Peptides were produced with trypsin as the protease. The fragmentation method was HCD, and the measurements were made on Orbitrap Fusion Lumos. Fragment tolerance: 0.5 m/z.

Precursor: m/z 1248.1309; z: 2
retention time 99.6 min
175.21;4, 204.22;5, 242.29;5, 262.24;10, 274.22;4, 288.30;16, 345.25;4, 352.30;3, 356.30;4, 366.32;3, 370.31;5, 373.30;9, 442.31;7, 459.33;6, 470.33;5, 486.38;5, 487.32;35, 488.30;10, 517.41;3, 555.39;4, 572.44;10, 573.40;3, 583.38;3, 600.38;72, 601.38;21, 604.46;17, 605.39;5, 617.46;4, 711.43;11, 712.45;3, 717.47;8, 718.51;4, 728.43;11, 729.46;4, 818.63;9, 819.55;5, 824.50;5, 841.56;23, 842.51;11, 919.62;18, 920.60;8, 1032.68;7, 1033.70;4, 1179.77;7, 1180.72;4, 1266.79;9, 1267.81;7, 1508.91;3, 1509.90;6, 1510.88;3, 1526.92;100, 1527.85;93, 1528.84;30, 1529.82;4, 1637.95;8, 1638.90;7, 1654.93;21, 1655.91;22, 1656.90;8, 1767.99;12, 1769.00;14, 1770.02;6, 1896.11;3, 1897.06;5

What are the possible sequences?
- [Gln->pyro-Glu]-QNFNLQLQPYSFITTLSNDLR, probability 0.99

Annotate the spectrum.
  1526.92 y(13)
  1527.85 y(13) iso1
  600.38 b(5)
  487.32 b(4)
  841.56 b(7)
  1655.91 y(14) iso1
  601.38 b(5) iso1
  1654.93 y(14)
  919.62 y(8)
  604.46 y(5)
  288.30 y(2)
  1769.00 y(15) iso1
  1767.99 y(15)
  728.43 b(6)
  842.51 b(7) iso1
  711.43 b(6)-NH3
  572.44 a(5)
  488.30 b(4) iso1
  1266.79 y(11)
  818.63 y(7)
  373.30 b(3)
  717.47 y(6)
  920.60 y(8) iso1
  1637.95 y(14)-NH3
  1032.68 y(9)
  1179.77 y(10)
  1638.90 y(14)-NH3 iso1
  1267.81 y(11) iso1
  459.33 a(4)
  1509.90 y(13)-NH3
  470.33 b(4)-NH3
  605.39 y(5) iso1
  819.55 y(7) iso1
  824.50 b(7)-NH3
  729.46 b(6) iso1
  1180.72 y(10) iso1
  1033.70 y(9) iso1
  175.21 y(1)
  345.25 a(3)
  356.30 b(3)-NH3
  718.51 y(6) iso1
  712.45 b(6)-NH3 iso1
  1896.11 y(16)
  583.38 b(5)-NH3
  1508.91 y(13)-H2O
  517.41 y(4)
  1510.88 y(13)-NH3 iso1